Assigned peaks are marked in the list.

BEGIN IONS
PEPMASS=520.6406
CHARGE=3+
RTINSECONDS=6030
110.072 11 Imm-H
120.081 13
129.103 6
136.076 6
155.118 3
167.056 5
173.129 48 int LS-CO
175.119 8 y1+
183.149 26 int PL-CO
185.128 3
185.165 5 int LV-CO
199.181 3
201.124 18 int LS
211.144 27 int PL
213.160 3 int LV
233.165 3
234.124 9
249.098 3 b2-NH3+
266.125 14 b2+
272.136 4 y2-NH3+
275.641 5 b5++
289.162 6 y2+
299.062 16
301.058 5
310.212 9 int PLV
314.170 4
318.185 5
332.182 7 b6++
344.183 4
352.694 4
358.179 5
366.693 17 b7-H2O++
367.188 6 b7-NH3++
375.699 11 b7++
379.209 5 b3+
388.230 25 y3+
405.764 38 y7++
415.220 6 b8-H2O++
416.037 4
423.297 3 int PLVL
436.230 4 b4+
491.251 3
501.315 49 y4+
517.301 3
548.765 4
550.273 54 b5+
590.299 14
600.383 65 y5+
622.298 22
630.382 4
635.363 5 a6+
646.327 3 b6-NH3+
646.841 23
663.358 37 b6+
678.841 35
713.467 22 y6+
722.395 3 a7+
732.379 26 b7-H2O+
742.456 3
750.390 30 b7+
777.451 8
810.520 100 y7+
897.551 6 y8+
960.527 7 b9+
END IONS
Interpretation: HQLGNLSPLVLVNR
Confidence in the match: secure
Modifications: none; Formula: C69H118N22O19; Mass error: +3.6 ppm; Matched intensity: 77%; Bonds covered: 12 of 13; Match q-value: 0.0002; Source protein: 60S ribosomal export protein NMD3 (Nmd3, Q9UB80); Taxon: Drosophila melanogaster

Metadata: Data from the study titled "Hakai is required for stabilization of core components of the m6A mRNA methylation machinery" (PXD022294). Biological source: Drosophila melanogaster. Recorded for this sample: strain: S2R+; material: cells; silac mix: Hakai knockdown (heavy) vs lacZ control knockdown (light), forward. Proteins were proteolysed with trypsin. Measured on Q Exactive Plus (HCD).